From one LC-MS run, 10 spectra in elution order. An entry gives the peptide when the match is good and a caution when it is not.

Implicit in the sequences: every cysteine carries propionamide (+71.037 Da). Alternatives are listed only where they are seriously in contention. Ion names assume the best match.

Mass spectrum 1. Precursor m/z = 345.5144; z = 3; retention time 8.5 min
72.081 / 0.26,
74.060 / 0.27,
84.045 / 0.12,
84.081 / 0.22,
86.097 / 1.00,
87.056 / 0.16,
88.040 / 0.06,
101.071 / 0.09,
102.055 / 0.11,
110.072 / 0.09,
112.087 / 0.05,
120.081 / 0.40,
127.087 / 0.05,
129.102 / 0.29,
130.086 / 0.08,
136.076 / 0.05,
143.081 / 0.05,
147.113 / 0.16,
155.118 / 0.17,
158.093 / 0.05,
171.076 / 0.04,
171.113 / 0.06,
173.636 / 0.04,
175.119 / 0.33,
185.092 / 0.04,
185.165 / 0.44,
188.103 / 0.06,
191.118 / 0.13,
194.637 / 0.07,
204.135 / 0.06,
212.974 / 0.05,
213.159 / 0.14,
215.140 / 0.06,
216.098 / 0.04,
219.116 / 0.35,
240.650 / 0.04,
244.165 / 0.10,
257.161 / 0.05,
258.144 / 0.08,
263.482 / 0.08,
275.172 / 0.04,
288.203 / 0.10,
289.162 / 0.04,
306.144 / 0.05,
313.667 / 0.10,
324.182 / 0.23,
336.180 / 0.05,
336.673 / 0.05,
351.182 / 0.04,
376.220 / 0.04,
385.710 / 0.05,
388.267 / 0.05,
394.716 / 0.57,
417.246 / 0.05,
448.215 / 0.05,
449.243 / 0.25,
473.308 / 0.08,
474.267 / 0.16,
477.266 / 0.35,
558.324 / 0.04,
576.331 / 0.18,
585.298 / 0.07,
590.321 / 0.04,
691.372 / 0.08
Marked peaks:
mz,ion
147.113,y1 +K
74.060,y1^2+
275.172,y2 +Q
129.102,y1-H2O
130.086,y1-NH3
257.161,y2-H2O
258.144,y2-NH3
84.045,immonium E-H2O
84.081,immonium K-NH3
86.097,immonium L/I
87.056,immonium N
101.071,immonium Q
102.055,immonium E
120.081,immonium F
Peptide: FLNAENAQK
Probability: 0.80

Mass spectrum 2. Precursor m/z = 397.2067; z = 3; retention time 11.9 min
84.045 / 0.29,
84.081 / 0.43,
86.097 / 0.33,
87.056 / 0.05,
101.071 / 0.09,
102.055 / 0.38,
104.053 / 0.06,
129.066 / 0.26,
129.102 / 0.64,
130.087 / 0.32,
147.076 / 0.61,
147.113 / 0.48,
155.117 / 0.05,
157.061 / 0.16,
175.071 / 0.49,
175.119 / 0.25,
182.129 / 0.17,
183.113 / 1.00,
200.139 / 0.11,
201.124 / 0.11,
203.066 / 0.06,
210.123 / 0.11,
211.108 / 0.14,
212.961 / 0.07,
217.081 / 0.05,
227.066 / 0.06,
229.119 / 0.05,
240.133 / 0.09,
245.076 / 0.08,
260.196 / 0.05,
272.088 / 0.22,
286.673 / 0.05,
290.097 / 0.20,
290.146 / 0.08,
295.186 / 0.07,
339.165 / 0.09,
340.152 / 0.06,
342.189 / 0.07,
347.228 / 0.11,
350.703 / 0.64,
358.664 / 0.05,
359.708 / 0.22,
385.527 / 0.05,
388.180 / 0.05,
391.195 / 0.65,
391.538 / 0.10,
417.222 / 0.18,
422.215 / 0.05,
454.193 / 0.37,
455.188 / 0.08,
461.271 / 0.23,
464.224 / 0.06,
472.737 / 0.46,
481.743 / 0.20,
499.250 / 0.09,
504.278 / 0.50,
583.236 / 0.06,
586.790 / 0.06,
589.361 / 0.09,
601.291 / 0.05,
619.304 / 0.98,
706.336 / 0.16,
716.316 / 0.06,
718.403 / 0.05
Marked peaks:
mz,ion
147.113,y1 +K
260.196,y2 +L
347.228,y3 +S
461.271,y4 +N
589.361,y5 +K
295.186,y5^2+
718.403,y6 +E
359.708,y6^2+
417.222,y7^2+ +D
481.743,y8^2+ +E
129.102,y1-H2O
130.087,y1-NH3
286.673,y5-NH3^2+
350.703,y6-H2O^2+
472.737,y8-H2O^2+
210.123,b2-H2O
211.108,b2-NH3
339.165,b3-H2O
340.152,b3-NH3
454.193,b4-H2O
583.236,b5-H2O
101.071,a1
200.139,a2
84.045,immonium E-H2O
84.081,immonium K-NH3
86.097,immonium L/I
87.056,immonium N
102.055,immonium E
Peptide: QVEDEKNSLK
Probability: 0.99
Mods: none; Elemental formula: C49H84N14O20; Calculated monoisotopic mass: 1188.5986 Da; Mass error: -0.3 ppm; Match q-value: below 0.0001
Likely interfering peptide: SSDLTDR/2 at m/z 397.19, with b2 175.071, y1 175.119, b3 290.097, y2 290.146, y3 391.195, y4 504.278, y5 619.304, y6 706.336

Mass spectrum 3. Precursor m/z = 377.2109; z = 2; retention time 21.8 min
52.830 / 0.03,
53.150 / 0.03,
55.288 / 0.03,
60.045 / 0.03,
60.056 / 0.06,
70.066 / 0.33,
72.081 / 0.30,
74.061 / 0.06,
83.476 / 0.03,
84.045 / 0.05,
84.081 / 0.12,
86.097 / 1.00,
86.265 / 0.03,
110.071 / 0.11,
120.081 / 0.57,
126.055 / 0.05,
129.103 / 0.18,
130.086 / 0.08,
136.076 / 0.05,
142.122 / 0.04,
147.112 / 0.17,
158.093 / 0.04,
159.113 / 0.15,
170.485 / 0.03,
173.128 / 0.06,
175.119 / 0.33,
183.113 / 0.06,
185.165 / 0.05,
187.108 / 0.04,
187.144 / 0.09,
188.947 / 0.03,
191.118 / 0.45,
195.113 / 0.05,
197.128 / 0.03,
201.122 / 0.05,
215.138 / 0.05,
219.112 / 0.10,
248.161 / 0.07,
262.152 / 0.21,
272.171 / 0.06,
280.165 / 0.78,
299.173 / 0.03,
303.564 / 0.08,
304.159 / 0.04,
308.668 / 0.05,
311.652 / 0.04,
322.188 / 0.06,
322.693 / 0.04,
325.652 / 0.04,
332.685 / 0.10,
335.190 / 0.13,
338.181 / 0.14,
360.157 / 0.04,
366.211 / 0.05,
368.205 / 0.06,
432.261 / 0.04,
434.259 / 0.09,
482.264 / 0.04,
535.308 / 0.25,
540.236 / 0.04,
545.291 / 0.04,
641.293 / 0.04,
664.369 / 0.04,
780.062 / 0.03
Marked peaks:
mz,ion
147.112,y1 +K
248.161,y2 +T
335.190,y3 +S
434.259,y4 +V
535.308,y5 +T
219.112,b2 +AF
129.103,y1-H2O
130.086,y1-NH3
664.369,y6-H2O
332.685,y6-H2O^2+
191.118,a2
368.205,precursor-H2O^2+
60.045,immonium S
72.081,immonium V
74.061,immonium T
84.081,immonium K-NH3
120.081,immonium F
Peptide: AFTVSTK
Probability: 0.99
Mods: none; Elemental formula: C34H56N8O11; Calculated monoisotopic mass: 752.4069 Da; Mass error: +0.5 ppm; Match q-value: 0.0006

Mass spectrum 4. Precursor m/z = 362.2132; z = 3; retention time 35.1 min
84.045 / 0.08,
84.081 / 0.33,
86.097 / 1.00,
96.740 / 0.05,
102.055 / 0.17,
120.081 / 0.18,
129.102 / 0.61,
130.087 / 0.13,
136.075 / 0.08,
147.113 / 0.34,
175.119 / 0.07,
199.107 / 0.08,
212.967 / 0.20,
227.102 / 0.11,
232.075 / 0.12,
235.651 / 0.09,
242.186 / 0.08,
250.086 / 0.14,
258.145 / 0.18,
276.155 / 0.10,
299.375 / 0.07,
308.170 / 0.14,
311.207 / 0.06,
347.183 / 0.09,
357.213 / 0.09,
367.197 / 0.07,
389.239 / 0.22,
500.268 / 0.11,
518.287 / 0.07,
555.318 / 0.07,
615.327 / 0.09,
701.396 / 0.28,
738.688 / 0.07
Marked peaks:
mz,ion
147.113,y1 +K
276.155,y2 +E
389.239,y3 +L
518.287,y4 +E
615.327,y5 +P
308.170,y5^2+
242.186,b2 +IK
235.651,b4^2+ +ID
129.102,y1-H2O
130.087,y1-NH3
258.145,y2-H2O
500.268,y4-H2O
199.107,internal PE-CO
227.102,internal PE
357.213,internal KID
84.045,immonium E-H2O
84.081,immonium K-NH3
86.097,immonium L/I
102.055,immonium E
Peptide: IKIDPELEK
Probability: 0.99
Mods: none; Elemental formula: C49H85N11O16; Calculated monoisotopic mass: 1083.6176 Da; Mass error: +0.2 ppm; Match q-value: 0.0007

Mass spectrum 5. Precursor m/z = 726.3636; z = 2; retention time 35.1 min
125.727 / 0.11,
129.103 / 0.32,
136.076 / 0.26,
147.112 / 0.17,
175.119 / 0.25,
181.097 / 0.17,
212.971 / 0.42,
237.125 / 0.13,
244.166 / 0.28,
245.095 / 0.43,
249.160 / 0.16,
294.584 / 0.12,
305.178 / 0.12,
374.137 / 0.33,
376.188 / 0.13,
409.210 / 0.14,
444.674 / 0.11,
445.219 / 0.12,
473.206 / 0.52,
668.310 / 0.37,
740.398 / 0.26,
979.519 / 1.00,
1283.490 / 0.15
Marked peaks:
mz,ion
147.112,y1 +K
244.166,y2 +P
740.398,y8
979.519,y11 +PAA
245.095,b2 +M(ox)P
374.137,b3 +E
473.206,b4 +V
129.103,y1-H2O
181.097,b2-CH4SO
409.210,b4-CH4SO
Peptide: M(ox)PEVPAAPAADAAPK
Probability: 0.90
Mods: oxidation on M1; Elemental formula: C63H102N16O21S; Calculated monoisotopic mass: 1450.7126 Da; Mass error: +0.0 ppm; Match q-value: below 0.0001

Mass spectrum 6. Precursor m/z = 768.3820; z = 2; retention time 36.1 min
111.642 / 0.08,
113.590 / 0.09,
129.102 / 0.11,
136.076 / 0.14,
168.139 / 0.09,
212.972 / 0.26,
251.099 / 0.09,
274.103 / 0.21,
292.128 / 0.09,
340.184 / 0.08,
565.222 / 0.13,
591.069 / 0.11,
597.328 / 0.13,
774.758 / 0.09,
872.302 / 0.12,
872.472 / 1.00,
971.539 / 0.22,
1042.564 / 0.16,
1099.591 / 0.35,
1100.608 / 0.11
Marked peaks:
mz,ion
872.472,y7
971.539,y8 +V
1042.564,y9 +A
1099.591,y10 +G
274.103,b3 +ADS
565.222,b6 +YGA
129.102,y1-H2O
251.099,internal SY
292.128,internal YGA
340.184,internal PEL
136.076,immonium Y
Peptide: ADSYGAVPELKEEK
Probability: 0.90
Mods: none; Elemental formula: C67H106N16O25; Calculated monoisotopic mass: 1534.7515 Da; Mass error: -1.3 ppm; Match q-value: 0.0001

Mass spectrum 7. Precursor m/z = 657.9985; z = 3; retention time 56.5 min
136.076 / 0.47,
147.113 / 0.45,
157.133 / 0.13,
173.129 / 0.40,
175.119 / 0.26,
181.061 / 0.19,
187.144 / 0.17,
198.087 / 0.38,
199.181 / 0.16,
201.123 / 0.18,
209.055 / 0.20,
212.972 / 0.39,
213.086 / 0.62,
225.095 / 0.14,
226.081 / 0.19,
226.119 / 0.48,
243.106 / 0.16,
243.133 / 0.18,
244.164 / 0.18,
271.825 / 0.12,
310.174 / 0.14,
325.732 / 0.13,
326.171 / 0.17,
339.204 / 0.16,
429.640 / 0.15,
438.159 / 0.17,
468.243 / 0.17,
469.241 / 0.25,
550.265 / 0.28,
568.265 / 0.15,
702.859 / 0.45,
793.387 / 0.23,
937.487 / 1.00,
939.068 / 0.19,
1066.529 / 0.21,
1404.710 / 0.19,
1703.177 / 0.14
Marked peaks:
mz,ion
147.113,y1 +K
937.487,y7
469.241,y7^2+
1066.529,y8 +E
1404.710,y11 +PQL
702.859,y11^2+
243.106,b2 +QN
568.265,b5 +PDI
793.387,b7 +PQ
225.095,b2-H2O
226.081,b2-NH3
438.159,b4-NH3
550.265,b5-H2O
213.086,internal PD
226.119,internal PQ
243.133,internal LE
326.171,internal PDI
468.243,internal PQLE
136.076,immonium Y
Peptide: QNPDIPQLEPCDYLKK
Probability: 0.90
Mods: only the fixed ones; Elemental formula: C87H138N22O28S; Calculated monoisotopic mass: 1970.9772 Da; Mass error: -1.8 ppm; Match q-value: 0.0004

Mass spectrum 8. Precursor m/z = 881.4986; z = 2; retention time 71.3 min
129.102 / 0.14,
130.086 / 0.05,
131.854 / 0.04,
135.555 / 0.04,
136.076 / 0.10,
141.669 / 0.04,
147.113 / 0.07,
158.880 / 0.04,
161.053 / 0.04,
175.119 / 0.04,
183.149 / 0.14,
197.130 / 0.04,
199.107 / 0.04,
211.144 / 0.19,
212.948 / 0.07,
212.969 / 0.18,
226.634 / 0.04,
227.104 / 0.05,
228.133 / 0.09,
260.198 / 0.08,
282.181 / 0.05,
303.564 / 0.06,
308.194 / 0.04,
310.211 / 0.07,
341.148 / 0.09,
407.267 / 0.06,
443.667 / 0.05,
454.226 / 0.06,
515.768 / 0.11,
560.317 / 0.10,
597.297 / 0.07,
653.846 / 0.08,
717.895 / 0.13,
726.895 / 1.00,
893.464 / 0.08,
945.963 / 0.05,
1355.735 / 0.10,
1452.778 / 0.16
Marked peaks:
mz,ion
147.113,y1 +K
260.198,y2 +L
560.317,y4 +HY
1355.735,y11
1452.778,y12 +P
726.895,y12^2+
211.144,b2 +LP
310.211,b3 +V
407.267,b4 +P
129.102,y1-H2O
130.086,y1-NH3
717.895,y12-H2O^2+
183.149,a2
197.130,internal PV
136.076,immonium Y
Peptide: LPVPPLQQTLDHYLK
Probability: 0.90
Mods: none; Elemental formula: C83H132N20O22; Calculated monoisotopic mass: 1760.9825 Da; Mass error: +0.1 ppm; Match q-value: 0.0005

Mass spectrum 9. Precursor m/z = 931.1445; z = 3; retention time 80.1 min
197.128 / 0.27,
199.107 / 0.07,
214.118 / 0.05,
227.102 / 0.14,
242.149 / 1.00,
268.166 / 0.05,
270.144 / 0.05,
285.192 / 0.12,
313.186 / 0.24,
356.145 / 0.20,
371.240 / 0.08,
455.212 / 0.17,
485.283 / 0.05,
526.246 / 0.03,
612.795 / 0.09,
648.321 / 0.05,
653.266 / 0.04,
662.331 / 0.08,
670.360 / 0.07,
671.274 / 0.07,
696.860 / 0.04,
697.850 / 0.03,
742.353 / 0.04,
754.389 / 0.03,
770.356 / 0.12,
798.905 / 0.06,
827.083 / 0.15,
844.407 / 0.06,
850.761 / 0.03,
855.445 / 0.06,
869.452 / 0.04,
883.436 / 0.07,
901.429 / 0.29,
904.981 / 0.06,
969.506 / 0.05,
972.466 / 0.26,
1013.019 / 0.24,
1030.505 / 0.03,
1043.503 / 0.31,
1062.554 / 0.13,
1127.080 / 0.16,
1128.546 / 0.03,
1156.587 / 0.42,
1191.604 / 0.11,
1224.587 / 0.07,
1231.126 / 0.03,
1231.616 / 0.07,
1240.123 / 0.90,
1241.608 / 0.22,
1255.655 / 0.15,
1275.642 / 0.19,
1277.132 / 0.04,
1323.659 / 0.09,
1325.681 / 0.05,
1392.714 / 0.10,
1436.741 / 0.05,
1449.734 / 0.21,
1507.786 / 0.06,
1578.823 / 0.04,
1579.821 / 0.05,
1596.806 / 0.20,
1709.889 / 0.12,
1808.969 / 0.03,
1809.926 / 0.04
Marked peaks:
mz,ion
371.240,y3 +PVR
485.283,y4 +N
670.360,y6 +GQ
844.407,y7 +C
901.429,y8 +G
972.466,y9 +A
1043.503,y10 +A
1156.587,y11 +L
1255.655,y12 +V
1392.714,y13 +H
696.860,y13^2+
1449.734,y14 +G
1596.806,y15 +F
798.905,y15^2+
1709.889,y16 +I
855.445,y16^2+
1808.969,y17 +V
904.981,y17^2+
969.506,y18^2+ +E
1013.019,y19^2+ +S
1062.554,y20^2+ +V
1127.080,y21^2+ +E
1191.604,y22^2+ +E
1240.123,y23^2+ +P
1275.642,y24^2+ +A
850.761,y24^3+
242.149,b3 +AAV
313.186,b4 +A
1231.126,y23-H2O^2+
1231.616,y23-NH3^2+
285.192,a4
197.128,internal PV
199.107,internal PE-CO
227.102,internal PE
268.166,internal VAP
356.145,internal PEE
455.212,internal PEEV
Peptide: AAVAPEEVSEVIFGHVLAAGCGQNPVR
Probability: 0.99
Mods: only the fixed ones; Elemental formula: C122H195N35O38S; Calculated monoisotopic mass: 2790.4123 Da; Mass error: -0.2 ppm; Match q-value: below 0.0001

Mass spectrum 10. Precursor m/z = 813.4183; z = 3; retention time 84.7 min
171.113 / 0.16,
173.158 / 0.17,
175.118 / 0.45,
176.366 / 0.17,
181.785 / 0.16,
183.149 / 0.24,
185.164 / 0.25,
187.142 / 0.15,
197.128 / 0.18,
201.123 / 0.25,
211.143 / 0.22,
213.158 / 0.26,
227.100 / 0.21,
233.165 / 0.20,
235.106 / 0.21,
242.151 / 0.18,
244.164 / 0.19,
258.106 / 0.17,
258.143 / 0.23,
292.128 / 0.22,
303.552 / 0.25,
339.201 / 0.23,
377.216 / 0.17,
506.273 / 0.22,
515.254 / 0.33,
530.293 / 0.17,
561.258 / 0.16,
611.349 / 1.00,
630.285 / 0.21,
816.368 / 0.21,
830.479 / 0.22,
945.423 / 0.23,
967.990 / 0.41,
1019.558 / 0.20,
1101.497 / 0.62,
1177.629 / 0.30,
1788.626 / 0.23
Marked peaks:
mz,ion
175.118,y1 +R
515.254,y4 +NPE
630.285,y5 +D
816.368,y6 +W
1101.497,y9 +GVE
967.990,y17^2+
235.106,b2 +FS
292.128,b3 +G
242.151,internal AGL
258.143,internal SGL
Peptide: FSGLVPPVAGLWLGVEWDNPER
Probability: 0.90
Mods: none; Elemental formula: C115H168N28O31; Calculated monoisotopic mass: 2437.2430 Da; Mass error: -4.1 ppm; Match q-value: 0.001

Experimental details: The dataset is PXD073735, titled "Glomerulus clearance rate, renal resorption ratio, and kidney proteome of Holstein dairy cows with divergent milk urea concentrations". This sample is of Bos taurus origin. Recorded for this sample: strain: German Holstein; material: kidney cortex and medulla; medium: total mixed ration, 15% crude protein. Cleavage enzyme: trypsin. Run on Q Exactive HF.